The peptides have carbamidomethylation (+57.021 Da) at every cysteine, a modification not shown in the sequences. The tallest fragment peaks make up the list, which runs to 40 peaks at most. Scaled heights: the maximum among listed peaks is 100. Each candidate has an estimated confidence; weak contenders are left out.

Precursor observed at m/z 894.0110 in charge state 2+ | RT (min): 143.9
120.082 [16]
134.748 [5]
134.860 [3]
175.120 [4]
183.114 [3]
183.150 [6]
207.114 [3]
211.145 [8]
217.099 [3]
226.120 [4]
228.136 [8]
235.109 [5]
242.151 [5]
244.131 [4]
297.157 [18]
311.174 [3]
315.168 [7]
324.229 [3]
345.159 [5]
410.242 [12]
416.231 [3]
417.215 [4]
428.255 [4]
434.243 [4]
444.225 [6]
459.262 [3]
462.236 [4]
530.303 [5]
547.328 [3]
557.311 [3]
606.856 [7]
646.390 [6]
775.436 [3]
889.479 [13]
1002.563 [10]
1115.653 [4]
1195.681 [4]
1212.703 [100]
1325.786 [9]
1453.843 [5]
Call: FSVGALPLINEATVISR
Probability correct: 99%
Chemical formula: C81H135N21O24; Calculated mass: 1785.9989 Da; Precursor mass error: +4.8 ppm; Matched intensity: 78%; Bond coverage: 10 of 16; From protein: Protein channel (TOM70, Q59LZ5); Location: 517-533; Order taken from the database: F1-S2, G4-A5, A12-S16
Peak assignments:
| m/z | ion |
|---|---|
| 1212.703 | y11 |
| 120.082 | immonium F |
| 889.479 | y8 |
| 1002.563 | y9 |
| 1325.786 | y12 |
| 228.136 | int IN |
| 211.145 | int LP |
| 606.856 | y11^2 |
| 315.168 | int SVGA |
| 646.390 | y6 |
| 444.225 | b5-18 |
| 183.150 | int LP-28 |
| 235.109 | b2 |
| 1453.843 | y14 |
| 242.151 | int GAL |
| 434.243 | a5 |
| 1115.653 | y10 |
| 226.120 | int SVG-18 |
| 1195.681 | y11-17 |
| 462.236 | b5 |
| 244.131 | int SVG |
| 175.120 | y1 |
| 217.099 | b2-18 |
| 557.311 | b6-18 |
| 324.229 | int LPL |
| 775.436 | y7 |
| 207.114 | a2 |

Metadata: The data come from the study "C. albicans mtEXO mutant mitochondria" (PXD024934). Sample species: Candida albicans. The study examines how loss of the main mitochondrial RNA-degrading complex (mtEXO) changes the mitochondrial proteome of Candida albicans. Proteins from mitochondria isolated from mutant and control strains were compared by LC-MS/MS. The sample: material: isolated mitochondria; extract: FASP trypsin digest. Digested with trypsin. Mass spectrometer: LTQ Orbitrap Elite. Fragmentation method: HCD.